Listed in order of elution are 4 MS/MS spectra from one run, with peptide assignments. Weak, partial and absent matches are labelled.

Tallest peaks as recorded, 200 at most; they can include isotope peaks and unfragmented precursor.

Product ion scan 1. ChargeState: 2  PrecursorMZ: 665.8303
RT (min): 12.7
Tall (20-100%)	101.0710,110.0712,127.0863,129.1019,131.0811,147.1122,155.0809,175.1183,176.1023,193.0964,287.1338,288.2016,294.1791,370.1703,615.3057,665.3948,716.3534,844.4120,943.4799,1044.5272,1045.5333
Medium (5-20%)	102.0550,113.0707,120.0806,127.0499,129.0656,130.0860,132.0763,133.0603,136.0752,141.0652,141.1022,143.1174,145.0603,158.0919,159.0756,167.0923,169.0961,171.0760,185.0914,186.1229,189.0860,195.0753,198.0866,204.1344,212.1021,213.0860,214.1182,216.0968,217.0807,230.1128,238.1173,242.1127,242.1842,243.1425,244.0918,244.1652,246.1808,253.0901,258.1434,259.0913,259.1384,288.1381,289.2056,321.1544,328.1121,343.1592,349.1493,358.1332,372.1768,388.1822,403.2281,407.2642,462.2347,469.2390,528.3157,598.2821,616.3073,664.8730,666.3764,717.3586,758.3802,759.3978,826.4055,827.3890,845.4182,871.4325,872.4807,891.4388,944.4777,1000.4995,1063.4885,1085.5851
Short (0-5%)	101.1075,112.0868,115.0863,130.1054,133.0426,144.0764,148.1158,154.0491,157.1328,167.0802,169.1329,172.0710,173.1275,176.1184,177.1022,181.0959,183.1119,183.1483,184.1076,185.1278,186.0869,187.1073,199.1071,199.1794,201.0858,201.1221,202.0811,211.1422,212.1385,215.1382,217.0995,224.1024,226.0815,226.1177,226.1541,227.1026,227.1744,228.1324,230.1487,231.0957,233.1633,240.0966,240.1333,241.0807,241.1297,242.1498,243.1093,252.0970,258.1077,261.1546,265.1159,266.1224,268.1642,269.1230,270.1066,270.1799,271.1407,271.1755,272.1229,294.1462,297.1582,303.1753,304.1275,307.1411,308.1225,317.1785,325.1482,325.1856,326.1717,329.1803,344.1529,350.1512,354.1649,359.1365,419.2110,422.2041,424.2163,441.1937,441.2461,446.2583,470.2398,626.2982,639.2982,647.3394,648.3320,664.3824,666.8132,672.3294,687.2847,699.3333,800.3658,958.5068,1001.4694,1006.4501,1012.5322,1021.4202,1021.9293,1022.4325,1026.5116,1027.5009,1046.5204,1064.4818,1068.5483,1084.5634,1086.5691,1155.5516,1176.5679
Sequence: [Carbamidomethyl]-TQTVQTPDDIR - 0.85
Intensity explained: 36%; Residues whose order the peaks leave open: P7-D8
Identified fragments: 101.0710 = Q immonium, 112.0868 = R-NH3 immonium, 131.0811 = a1, 158.0919 = y1-NH3, 159.0756 = b1, 175.1183 = y1, 259.1384 = a2, 269.1230 = b2-H2O, 270.1066 = b2-NH3, 271.1755 = y2-NH3, 287.1338 = b2, 288.1381 = b2 isotope, 288.2016 = y2, 289.2056 = y2 isotope, 328.1121 = int(PDD), 329.1803 = int(QTV), 370.1703 = b3-H2O, 388.1822 = b3, 403.2281 = y3, 441.1937 = int(PDDI), 469.2390 = b4-H2O, 470.2398 = b4-H2O isotope, 598.2821 = b5-NH3, 615.3057 = b5, 616.3073 = b5 isotope, 699.3333 = b6-NH3, 716.3534 = b6, 717.3586 = b6 isotope, 826.4055 = y7-H2O, 827.3890 = y7-NH3, 844.4120 = y7, 845.4182 = y7 isotope, 943.4799 = y8, 944.4777 = y8 isotope, 1026.5116 = y9-H2O, 1027.5009 = y9-NH3, 1044.5272 = y9, 1045.5333 = y9 isotope, 1155.5516 = y10-NH3

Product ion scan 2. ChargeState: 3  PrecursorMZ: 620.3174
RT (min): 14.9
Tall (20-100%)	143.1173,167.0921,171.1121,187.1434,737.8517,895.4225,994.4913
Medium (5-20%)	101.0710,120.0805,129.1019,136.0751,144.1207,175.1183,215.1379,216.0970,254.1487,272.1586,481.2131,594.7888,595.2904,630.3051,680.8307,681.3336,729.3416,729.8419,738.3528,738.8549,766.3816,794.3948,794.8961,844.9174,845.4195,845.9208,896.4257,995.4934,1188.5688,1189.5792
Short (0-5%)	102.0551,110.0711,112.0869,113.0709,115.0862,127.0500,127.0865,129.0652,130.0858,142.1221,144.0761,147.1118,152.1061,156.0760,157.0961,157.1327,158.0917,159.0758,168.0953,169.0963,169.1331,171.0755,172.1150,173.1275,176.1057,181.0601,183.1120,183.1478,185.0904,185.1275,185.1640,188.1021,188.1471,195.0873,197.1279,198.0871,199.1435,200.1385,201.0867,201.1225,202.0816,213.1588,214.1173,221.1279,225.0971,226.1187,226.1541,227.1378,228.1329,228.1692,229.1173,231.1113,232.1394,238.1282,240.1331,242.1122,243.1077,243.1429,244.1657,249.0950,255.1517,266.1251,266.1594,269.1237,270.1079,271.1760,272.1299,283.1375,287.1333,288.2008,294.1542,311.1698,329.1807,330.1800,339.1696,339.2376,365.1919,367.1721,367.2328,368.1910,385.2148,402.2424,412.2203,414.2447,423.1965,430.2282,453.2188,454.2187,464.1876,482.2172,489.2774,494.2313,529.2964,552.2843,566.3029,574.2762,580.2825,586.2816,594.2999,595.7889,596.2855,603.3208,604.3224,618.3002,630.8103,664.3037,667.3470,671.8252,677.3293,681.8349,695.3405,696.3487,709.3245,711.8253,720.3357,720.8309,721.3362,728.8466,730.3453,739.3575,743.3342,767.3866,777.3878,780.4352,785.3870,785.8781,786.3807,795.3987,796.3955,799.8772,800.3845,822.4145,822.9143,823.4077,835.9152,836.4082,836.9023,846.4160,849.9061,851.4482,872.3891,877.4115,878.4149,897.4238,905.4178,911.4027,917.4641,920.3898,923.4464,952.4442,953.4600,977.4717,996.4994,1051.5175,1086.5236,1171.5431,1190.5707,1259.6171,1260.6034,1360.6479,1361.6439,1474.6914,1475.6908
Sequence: GITINTAH[Carbamidomethyl]VEYNSNIR - 0.75
Identified fragments: 102.0551 = E immonium, 110.0711 = H immonium, 112.0869 = R-NH3 immonium, 136.0751 = Y immonium, 143.1173 = a2, 144.1207 = a2 isotope, 158.0917 = y1-NH3, 171.1121 = b2, 172.1150 = b2 isotope, 175.1183 = y1, 187.1434 = int(IT-CO), 188.1021 = int(NT-CO), 188.1471 = int(IT-CO) isotope, 197.1279 = int(IT-H2O), 198.0871 = int(NT-H2O), 200.1385 = int(IN-CO), 201.1225 = int(VE-CO), 202.0816 = int(NS), 215.1379 = int(IT), 216.0970 = int(NT), 228.1329 = int(IN), 229.1173 = int(VE), 238.1282 = int(AH[Carbamidomethyl]-CO), 244.1657 = a3, 254.1487 = b3-H2O, 255.1517 = b3-H2O isotope, 266.1251 = int(AH[Carbamidomethyl]), 266.1594 = int(H[Carbamidomethyl]V-CO), 269.1237 = int(NTA-H2O), 271.1760 = y2-NH3, 272.1586 = b3, 287.1333 = int(NTA), 288.2008 = y2, 294.1542 = int(H[Carbamidomethyl]V), 311.1698 = int(TIN-H2O), 329.1807 = int(TIN), 365.1919 = int(AH[Carbamidomethyl]V), 367.1721 = int(TAH[Carbamidomethyl]), 367.2328 = b4-H2O, 385.2148 = y3-NH3, 402.2424 = y3, 423.1965 = int(H[Carbamidomethyl]VE), 430.2282 = int(TINT), 481.2131 = int(NTAH[Carbamidomethyl]), 482.2172 = int(NTAH[Carbamidomethyl]) isotope, 489.2774 = y4, 494.2313 = int(AH[Carbamidomethyl]VE), 586.2816 = y9-NH3++, 594.7888 = y9++, 595.2904 = y9++ isotope, 595.7889 = y9++ 2nd isotope, 596.2855 = y9++ 3rd isotope, 603.3208 = y5, 604.3224 = y5 isotope, 630.3051 = y10++, 630.8103 = y10++ isotope, 671.8252 = y11-H2O++, 680.8307 = y11++, 681.3336 = y11++ isotope, 681.8349 = y11++ 2nd isotope, 720.8309 = b13-NH3++, 721.3362 = b13-NH3++ isotope, 728.8466 = y12-H2O++, 737.8517 = y12++, 738.3528 = y12++ isotope, 738.8549 = y12++ 2nd isotope, 739.3575 = y12++ 3rd isotope, 766.3816 = y6, 767.3866 = y6 isotope, 785.3870 = y13-H2O++, 785.8781 = y13-NH3++, 786.3807 = y13-NH3++ isotope, 794.3948 = y13++, 794.8961 = y13++ isotope, 795.3987 = y13++ 2nd isotope, 835.9152 = y14-H2O++, 836.4082 = y14-NH3++, 836.9023 = y14-NH3++ isotope, 844.9174 = y14++, 845.4195 = y14++ isotope, 845.9208 = y14++ 2nd isotope, 846.4160 = y14++ 3rd isotope, 877.4115 = y7-H2O, 878.4149 = y7-H2O isotope, 895.4225 = y7, 896.4257 = y7 isotope, 897.4238 = y7 2nd isotope, 977.4717 = y8-NH3, 994.4913 = y8, 995.4934 = y8 isotope, 996.4994 = y8 2nd isotope, 1171.5431 = y9-NH3, 1188.5688 = y9, 1189.5792 = y9 isotope, 1259.6171 = y10, 1360.6479 = y11, 1361.6439 = y11 isotope, 1474.6914 = y12, 1475.6908 = y12 isotope

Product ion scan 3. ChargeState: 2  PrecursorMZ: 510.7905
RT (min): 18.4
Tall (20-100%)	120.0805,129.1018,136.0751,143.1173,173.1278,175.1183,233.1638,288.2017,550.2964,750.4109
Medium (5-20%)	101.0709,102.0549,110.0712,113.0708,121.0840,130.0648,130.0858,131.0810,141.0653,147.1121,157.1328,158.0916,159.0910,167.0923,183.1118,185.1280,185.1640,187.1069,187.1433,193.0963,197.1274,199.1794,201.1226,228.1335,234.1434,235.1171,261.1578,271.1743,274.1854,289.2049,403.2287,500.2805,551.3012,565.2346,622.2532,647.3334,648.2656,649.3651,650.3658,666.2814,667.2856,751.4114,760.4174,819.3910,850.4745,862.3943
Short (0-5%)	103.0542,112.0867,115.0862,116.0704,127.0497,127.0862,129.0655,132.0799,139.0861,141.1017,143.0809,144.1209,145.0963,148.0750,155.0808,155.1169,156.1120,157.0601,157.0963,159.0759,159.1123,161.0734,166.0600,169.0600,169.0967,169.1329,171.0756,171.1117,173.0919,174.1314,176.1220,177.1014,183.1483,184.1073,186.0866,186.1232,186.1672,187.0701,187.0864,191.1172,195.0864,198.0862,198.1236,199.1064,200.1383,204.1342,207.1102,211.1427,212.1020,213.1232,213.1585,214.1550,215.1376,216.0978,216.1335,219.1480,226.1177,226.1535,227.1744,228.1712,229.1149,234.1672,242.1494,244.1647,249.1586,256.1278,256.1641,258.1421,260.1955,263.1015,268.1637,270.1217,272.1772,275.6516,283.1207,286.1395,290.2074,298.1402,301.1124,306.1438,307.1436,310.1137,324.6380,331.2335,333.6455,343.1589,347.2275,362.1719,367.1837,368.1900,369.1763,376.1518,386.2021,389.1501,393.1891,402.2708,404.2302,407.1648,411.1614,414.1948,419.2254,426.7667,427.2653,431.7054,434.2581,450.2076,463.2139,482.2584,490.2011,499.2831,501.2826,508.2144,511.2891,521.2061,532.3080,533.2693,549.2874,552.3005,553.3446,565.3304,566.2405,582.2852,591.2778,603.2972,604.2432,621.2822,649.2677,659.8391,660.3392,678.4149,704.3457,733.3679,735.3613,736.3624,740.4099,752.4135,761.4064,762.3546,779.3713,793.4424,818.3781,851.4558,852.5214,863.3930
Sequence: [Carbamidomethyl]-LGDLYAALK - 0.70 / FLLDANLSK - 0.10
Identified fragments, taking the likeliest candidate: 129.1018 = y1-H2O, 130.0858 = y1-NH3, 136.0751 = Y immonium, 143.1173 = a1, 144.1209 = a1 isotope, 147.1121 = y1, 171.1117 = b1, 200.1383 = a2, 228.1335 = b2, 260.1955 = y2, 331.2335 = y3, 343.1589 = b3, 402.2708 = y4, 565.3304 = y5, 678.4149 = y6, 793.4424 = y7, 850.4745 = y8

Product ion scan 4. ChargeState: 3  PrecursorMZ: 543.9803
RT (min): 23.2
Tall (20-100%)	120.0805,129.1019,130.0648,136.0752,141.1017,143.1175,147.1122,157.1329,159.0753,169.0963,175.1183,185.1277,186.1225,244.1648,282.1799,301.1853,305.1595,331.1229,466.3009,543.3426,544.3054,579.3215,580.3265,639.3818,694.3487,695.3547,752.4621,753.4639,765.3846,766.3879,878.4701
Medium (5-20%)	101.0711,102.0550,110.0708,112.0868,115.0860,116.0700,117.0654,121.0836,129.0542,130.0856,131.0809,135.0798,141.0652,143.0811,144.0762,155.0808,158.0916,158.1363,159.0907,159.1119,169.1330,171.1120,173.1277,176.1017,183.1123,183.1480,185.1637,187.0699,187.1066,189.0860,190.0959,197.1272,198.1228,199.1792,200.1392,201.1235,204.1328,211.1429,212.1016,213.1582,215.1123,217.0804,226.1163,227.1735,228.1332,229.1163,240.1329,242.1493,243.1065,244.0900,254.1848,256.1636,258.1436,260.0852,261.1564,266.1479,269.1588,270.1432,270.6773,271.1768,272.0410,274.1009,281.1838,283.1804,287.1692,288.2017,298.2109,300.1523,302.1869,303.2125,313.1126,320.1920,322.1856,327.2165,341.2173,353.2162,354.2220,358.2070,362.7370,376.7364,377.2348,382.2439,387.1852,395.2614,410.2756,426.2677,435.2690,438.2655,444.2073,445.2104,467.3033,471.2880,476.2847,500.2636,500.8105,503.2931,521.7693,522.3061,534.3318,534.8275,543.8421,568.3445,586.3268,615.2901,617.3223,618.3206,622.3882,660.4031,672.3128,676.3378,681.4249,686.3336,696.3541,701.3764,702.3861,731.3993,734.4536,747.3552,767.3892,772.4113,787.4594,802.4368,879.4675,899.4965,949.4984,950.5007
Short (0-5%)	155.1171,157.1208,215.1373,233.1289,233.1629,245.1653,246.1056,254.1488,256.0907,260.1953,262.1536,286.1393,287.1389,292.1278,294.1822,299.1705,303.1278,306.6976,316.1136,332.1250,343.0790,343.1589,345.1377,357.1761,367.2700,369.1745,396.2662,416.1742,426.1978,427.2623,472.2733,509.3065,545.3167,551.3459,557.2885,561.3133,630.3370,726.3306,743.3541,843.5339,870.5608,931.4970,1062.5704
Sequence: [Carbamidomethyl]-TKPAILALADGSIFR - 0.85
Intensity explained: 43%; Residues whose order the peaks leave open: P3-A4
Identified fragments: 112.0868 = R-NH3 immonium, 120.0805 = F immonium, 121.0836 = F immonium isotope, 131.0809 = a1, 158.0916 = y1-NH3, 159.0753 = b1, 175.1183 = y1, 228.1332 = b4++, 240.1329 = int(GSI-H2O), 244.0900 = int(ADG), 256.1636 = int(ALA), 258.1436 = int(GSI), 260.0852 = int(DGS), 269.1588 = b2-H2O, 270.1432 = b2-NH3, 282.1799 = int(PAI), 283.1804 = int(PAI) isotope, 287.1692 = b2, 298.2109 = int(AIL), 300.1523 = int(LAD), 305.1595 = y2-NH3, 322.1856 = y2, 331.1229 = int(ADGS), 332.1250 = int(ADGS) isotope, 341.2173 = b6++, 357.1761 = int(LADG), 376.7364 = b7++, 377.2348 = b7++ isotope, 395.2614 = int(PAIL), 396.2662 = int(PAIL) isotope, 410.2756 = int(KPAI), 435.2690 = y3, 466.3009 = int(PAILA), 467.3033 = int(PAILA) isotope, 522.3061 = y4, 561.3133 = y5-H2O, 568.3445 = b5, 579.3215 = y5, 580.3265 = y5 isotope, 676.3378 = y6-H2O, 681.4249 = b6, 694.3487 = y6, 695.3547 = y6 isotope, 696.3541 = y6 2nd isotope, 734.4536 = b7-H2O, 752.4621 = b7, 753.4639 = b7 isotope, 765.3846 = y7, 766.3879 = y7 isotope, 767.3892 = y7 2nd isotope, 878.4701 = y8, 879.4675 = y8 isotope, 931.4970 = y9-H2O, 949.4984 = y9, 950.5007 = y9 isotope

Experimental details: enzyme=trypsin. How were the spectra acquired? On Q Exactive HF, using HCD.